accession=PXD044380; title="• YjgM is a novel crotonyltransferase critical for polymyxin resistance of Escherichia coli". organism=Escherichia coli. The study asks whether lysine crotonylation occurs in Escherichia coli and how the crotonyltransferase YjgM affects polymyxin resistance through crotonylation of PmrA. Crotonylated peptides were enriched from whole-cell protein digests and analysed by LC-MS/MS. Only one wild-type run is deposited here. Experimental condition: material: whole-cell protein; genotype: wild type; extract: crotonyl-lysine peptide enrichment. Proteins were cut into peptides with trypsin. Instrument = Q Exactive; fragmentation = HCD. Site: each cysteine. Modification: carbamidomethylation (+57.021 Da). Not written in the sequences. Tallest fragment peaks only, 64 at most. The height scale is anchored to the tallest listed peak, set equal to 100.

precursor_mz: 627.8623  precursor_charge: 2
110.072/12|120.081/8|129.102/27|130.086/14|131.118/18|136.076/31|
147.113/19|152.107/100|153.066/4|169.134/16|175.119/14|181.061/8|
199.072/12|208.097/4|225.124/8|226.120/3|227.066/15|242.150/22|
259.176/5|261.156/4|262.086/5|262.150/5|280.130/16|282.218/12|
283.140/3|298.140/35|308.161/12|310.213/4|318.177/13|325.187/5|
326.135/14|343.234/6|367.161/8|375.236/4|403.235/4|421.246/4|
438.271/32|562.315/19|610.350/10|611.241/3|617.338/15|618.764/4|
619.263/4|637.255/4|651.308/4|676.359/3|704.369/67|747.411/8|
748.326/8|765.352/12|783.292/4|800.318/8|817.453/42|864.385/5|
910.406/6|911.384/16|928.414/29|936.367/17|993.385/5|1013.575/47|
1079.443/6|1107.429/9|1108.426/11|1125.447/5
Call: IQK(cr)ISGANLSR
Estimated probability: 99%
Formula: C54H95N17O17
Monoisotopic mass: 1253.7092 Da
Matched intensity: 31%
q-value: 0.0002
From protein: Dihydrolipoyllysine-residue acetyltransferase component of pyruvate dehydrogenase complex (aceF, P06959)
Location: 408-418
Taxon: Escherichia coli
Fragment ions:
ion	m/z
y1	175.119
y2	262.150
y3	375.236
y6	617.338
y7	704.369
y8	817.453
y9	1013.575
b2	242.150
b3	438.271
y10-H2O(2+)	562.315
b2-NH3	225.124
b3-NH3	421.246